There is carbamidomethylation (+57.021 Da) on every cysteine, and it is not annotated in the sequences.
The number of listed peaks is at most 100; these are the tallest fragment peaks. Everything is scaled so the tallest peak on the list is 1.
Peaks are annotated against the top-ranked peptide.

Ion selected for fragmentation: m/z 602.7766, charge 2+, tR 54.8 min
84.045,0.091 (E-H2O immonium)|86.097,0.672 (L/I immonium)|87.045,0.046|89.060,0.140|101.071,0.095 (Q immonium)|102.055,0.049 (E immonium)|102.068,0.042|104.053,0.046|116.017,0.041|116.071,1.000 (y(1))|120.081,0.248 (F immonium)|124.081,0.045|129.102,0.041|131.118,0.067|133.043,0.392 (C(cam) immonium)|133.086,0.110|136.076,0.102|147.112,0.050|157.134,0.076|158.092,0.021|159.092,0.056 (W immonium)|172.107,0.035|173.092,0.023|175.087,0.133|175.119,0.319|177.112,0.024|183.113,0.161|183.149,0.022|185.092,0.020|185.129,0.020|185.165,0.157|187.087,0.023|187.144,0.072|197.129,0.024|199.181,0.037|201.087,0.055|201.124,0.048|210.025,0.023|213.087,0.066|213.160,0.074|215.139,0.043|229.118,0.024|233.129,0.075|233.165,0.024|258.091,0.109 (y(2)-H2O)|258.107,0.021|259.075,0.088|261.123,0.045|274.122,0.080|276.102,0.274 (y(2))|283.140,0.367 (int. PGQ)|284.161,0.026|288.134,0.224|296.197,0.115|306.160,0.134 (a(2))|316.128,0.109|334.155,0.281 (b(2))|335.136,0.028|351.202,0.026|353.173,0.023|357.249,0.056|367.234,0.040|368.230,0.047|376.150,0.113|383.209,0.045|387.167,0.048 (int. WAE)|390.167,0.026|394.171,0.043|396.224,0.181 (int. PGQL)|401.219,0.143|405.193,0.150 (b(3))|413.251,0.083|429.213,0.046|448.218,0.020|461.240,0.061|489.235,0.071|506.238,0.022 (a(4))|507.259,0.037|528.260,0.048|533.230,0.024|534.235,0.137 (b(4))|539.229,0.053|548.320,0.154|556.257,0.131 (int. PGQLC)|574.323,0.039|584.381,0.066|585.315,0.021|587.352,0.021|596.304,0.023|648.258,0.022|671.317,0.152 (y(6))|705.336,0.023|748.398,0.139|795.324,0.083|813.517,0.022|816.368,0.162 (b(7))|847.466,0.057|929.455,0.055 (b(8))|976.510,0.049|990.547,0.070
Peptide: FWAEPGQLCP
Confidence: high
Not ruled out: nothing close
Modified residues: only the fixed ones
Calculated monoisotopic mass: 1203.5383 Da
Share of listed intensity explained: 50%
Bonds covered: 6 of 9
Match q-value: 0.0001
Source protein: Slr1150 protein (slr1150, P73279)
Protein positions: 161-170
Measured neutral mass: 1203.539 Da
Residues whose order the peaks leave open: F1-W2, P5-Q7
Probably co-isolated: VLTAIAMQEVAEPYIR (3+, m/z 601.99): y(1) 175.12, b(2) 213.16, y(4) 548.32, y(6) 748.40, y(7) 847.47, y(8) 976.51

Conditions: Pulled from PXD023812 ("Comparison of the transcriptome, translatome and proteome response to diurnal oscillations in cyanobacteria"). Sample species: Synechocystis sp. PCC 6803 substr. GT-I. Conditions of this sample: strain: PCC 6803 substrain GT-I; material: cells; medium: BG-11; setting: turbidostat photobioreactor, artificial day-night light regime, 7% CO2. The proteins were cleaved with trypsin. MS2 spectra: HCD, acquired on Q Exactive HF.